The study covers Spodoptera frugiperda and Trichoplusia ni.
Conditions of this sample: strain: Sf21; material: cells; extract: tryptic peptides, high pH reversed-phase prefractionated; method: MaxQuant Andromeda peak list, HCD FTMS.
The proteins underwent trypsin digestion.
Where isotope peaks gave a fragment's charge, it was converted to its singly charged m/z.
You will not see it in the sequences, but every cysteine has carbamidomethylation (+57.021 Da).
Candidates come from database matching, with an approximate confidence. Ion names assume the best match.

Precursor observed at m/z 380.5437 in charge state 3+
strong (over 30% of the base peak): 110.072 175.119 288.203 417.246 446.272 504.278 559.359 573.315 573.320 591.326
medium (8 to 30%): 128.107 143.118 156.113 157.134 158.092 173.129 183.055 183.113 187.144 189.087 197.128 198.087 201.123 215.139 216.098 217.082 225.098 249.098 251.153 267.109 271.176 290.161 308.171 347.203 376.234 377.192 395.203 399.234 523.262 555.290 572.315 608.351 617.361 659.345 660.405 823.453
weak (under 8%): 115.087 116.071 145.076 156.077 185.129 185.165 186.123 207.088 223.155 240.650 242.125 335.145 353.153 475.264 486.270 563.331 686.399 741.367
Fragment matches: 110.072 -> imm H, 143.118 -> a(2), 158.092 -> y(1)-NH3, 173.129 -> LS-CO internal, 175.119 -> y(1), 183.113 -> LS-H2O internal, 189.087 -> SE-CO internal, 198.087 -> SQ-H2O internal, 201.123 -> LS internal, 207.088 -> HS-H2O internal, 216.098 -> SQ internal, 217.082 -> SE internal, 223.155 -> LH-CO internal, 225.098 -> HS internal, 251.153 -> LH internal, 271.176 -> y(2)-NH3, 288.203 -> y(2), 290.161 -> b(3)-H2O, 308.171 -> b(3), 377.192 -> b(4)-H2O, 395.203 -> b(4), 399.234 -> y(3)-H2O, 417.246 -> y(3), 486.270 -> y(4)-H2O, 504.278 -> y(4), 523.262 -> b(5), 617.361 -> y(5)
Best candidate: GLHSQLSEIR
Chance of being right: 99%
Chemical formula: C48H82N16O16 | Error: -0.2 ppm | Bonds covered: 7 of 9 | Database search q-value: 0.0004 | Neutral mass: 1138.609 Da | Stretches of unproven order: G1-H3